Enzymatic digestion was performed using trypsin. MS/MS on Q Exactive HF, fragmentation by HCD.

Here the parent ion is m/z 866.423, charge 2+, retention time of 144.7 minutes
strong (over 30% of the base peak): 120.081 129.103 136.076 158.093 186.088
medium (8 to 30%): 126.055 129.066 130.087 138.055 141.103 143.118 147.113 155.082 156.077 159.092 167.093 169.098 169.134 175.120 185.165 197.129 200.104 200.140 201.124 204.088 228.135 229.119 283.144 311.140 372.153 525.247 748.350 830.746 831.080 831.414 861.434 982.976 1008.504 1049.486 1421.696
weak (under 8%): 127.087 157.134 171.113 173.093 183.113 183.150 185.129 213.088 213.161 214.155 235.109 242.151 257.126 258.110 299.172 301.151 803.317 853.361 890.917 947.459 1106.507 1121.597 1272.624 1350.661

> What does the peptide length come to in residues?
Number of residues: 15.

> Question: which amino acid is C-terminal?
Lysine, i.e. K.

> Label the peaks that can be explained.
120.081 -> immonium F, 129.103 -> y1-H2O, 130.087 -> y1-NH3, 136.076 -> immonium Y, 147.113 -> y1, 283.144 -> a2, 311.140 -> b2, 748.350 -> y7, 861.434 -> y8, 1008.504 -> y9, 1121.597 -> y10, 1350.661 -> y12, 1421.696 -> y13

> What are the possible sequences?
FYADNLFLGEQEASK
Confidence: confident, 99%

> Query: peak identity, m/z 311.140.
It is b2 at m/z 311.140: the first 2 residues (FY), charge 1+.

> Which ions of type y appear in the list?
y1, y7, y8, y9, y10, y12 and y13.

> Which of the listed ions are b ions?
b2.